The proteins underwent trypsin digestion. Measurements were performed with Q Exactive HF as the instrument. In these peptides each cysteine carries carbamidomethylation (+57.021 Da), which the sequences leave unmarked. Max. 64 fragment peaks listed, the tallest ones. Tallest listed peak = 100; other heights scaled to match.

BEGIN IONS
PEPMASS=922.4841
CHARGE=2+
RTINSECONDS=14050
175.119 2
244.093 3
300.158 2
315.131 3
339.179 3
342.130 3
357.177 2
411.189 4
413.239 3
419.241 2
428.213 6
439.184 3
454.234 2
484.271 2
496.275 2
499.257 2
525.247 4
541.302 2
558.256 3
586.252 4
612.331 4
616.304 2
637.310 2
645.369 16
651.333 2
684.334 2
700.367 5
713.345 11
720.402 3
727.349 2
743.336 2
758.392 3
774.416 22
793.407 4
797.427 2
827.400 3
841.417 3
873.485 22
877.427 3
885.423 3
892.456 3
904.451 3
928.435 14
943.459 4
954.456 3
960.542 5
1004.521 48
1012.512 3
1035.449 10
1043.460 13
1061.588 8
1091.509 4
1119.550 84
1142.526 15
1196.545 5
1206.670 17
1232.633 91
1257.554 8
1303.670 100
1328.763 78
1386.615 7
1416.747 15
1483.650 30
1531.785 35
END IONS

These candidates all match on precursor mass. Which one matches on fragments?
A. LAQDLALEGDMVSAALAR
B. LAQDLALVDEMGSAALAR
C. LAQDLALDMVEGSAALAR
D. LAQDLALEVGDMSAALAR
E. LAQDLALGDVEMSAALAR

C

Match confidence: very high
Matched peaks: 175.119 y(1) +R; 645.369 y(7); 774.416 y(8) +E; 873.485 y(9) +V; 1004.521 y(10) +M; 1119.550 y(11) +D; 1232.633 y(12) +L; 1303.670 y(13) +A; 1416.747 y(14) +L; 1531.785 y(15) +D; 428.213 b(4); 541.302 b(5) +L; 612.331 b(6) +A; 700.367 y(14)-17^2; 411.189 b(4)-17; 954.456 b(9)-17; 244.093 internal QD; 300.158 internal DLA; 315.131 internal AQD; 413.239 internal DLAL
Probable co-eluting peptide: VQEPVFPPDEFPEDVDTNPMYFR [z=3] - 357.177 b(3); 454.234 b(4); 713.345 y(5); 797.427 b(7); 928.435 y(7); 1043.460 y(8); 1142.526 y(9); 1257.554 y(10); 1483.650 y(12)